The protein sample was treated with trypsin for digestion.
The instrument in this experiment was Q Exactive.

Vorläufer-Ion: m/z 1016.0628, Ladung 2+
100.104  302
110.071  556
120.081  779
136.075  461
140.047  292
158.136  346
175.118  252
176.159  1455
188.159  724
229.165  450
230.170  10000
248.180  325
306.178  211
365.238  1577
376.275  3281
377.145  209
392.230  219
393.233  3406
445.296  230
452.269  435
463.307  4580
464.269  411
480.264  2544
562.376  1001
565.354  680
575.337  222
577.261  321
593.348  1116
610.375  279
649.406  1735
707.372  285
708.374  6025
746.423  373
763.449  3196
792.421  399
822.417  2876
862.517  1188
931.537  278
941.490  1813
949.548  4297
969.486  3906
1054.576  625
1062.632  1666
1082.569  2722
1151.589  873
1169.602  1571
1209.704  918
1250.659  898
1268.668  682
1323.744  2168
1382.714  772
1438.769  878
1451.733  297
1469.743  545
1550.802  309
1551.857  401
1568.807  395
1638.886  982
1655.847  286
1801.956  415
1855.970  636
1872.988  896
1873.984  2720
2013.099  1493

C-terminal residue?
That is lysine (K).

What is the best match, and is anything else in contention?
[TMT6plex]-YSLDNFISVNSVSK[TMT6plex] [99%]

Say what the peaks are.
y1 at 376.275; y2 at 463.307; y3 at 562.376; y4 at 649.406; y5 at 763.449; y6 at 862.517; y7 at 949.548; y8 at 1062.632; y9 at 1209.704; y10 at 1323.744; y11 at 1438.769; y12 at 1551.857; y13 at 1638.886; b1 at 393.233; b2 at 480.264; b3 at 593.348; b4 at 708.374; b5 at 822.417; b6 at 969.486; b7 at 1082.569; b8 at 1169.602; b9 at 1268.668; b10 at 1382.714; b11 at 1469.743; b12 at 1568.807; b13 at 1655.847; y2-H2O at 445.296; y5-NH3 at 746.423; y7-H2O at 931.537; b3-H2O at 575.337; b8-H2O at 1151.589; b9-H2O at 1250.659; b11-H2O at 1451.733; b12-H2O at 1550.802; a1 at 365.238; a2 at 452.269; a3 at 565.354; a6 at 941.490; a7 at 1054.576; int. DNF at 377.145; Imm-F at 120.081; Imm-Y at 136.075; cleaved tag at 230.170